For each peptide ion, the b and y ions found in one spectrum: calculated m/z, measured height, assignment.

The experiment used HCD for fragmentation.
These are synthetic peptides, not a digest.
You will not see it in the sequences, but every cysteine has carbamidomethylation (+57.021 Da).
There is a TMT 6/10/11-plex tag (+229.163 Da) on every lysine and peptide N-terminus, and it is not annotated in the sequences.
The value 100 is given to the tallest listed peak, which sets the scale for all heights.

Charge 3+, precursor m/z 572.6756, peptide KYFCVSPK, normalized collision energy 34
237.168 (17.0) "y2^2+"
280.684 (5.0) "y3^2+"
294.218 (17.0) "b1^2+"
375.749 (26.0) "b2^2+"
376.276 (26.0) "y1"
449.284 (45.0) "b3^2+"
473.328 (100.0) "y2"
529.299 (96.0) "b4^2+"
560.361 (69.0) "y3"
578.833 (70.0) "b5^2+"
587.428 (10.0) "b1"
622.349 (74.0) "b6^2+"
659.429 (23.0) "y4"
670.875 (2.0) "b7^2+"
750.491 (3.0) "b2"
819.460 (18.0) "y5"
897.560 (4.0) "b3"
966.528 (10.0) "y6"
1057.590 (6.0) "b4"
1129.591 (7.0) "y7"
1156.659 (5.0) "b5"
1243.691 (9.0) "b6"

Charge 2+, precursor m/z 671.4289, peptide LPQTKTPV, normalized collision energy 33
215.139 (8.0) "y2"
316.187 (2.0) "y3"
343.254 (100.0) "b1"
440.307 (1.0) "b2"
500.305 (23.0) "y7^2+"
513.839 (14.0) "b5^2+"
564.363 (47.0) "b6^2+"
568.366 (3.0) "b3"
612.889 (1.0) "b7^2+"
669.413 (2.0) "b4"
673.445 (4.0) "y4"
774.492 (5.0) "y5"
902.551 (1.0) "y6"
999.604 (54.0) "y7"
1127.719 (1.0) "b6"

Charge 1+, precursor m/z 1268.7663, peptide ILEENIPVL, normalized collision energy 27
328.223 (5.0) "y3"
343.254 (8.0) "b1"
441.307 (1.0) "y4"
456.338 (8.0) "b2"
585.381 (12.0) "b3"
714.424 (15.0) "b4"
828.466 (56.0) "b5"
941.551 (100.0) "b6"
1038.603 (1.0) "b7"
1137.672 (5.0) "b8"

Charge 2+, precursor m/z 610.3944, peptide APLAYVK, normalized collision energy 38
301.207 (100.0) "b1"
376.276 (73.0) "y1"
398.260 (7.0) "b2"
460.294 (5.0) "y6^2+"
475.344 (32.0) "y2"
511.344 (15.0) "b3"
582.381 (28.0) "b4"
638.407 (33.0) "y3"
709.445 (31.0) "y4"
745.445 (18.0) "b5"
822.529 (11.0) "y5"
844.513 (10.0) "b6"
919.581 (79.0) "y6"

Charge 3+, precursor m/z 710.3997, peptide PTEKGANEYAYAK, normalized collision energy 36
376.276 (81.0) "y1"
428.271 (8.0) "b2"
447.313 (46.0) "y2"
457.789 (10.0) "b4^2+"
486.300 (9.0) "b5^2+"
521.818 (30.0) "b6^2+"
557.313 (18.0) "b3"
578.840 (46.0) "b7^2+"
610.376 (71.0) "y3"
643.361 (100.0) "b8^2+"
681.413 (64.0) "y4"
724.893 (71.0) "b9^2+"
760.411 (79.0) "b10^2+"
786.943 (18.0) "y10^2+"
841.943 (42.0) "b11^2+"
844.477 (47.0) "y5"
851.464 (14.0) "y11^2+"
877.462 (22.0) "b12^2+"
973.519 (22.0) "y6"
1087.562 (16.0) "y7"
1215.621 (17.0) "y9"

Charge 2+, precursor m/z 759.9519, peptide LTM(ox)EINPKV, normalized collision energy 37
343.254 (46.0) "b1"
400.266 (3.0) "y5^2+"
444.302 (24.0) "b2"
475.344 (5.0) "y2"
572.397 (100.0) "y3"
591.337 (4.0) "b3"
686.440 (41.0) "y4"
701.412 (9.0) "b8^2+"
720.380 (11.0) "b4"
799.524 (15.0) "y5"
833.464 (7.0) "b5"
928.567 (9.0) "y6"
947.507 (12.0) "b6"
1176.650 (4.0) "y8"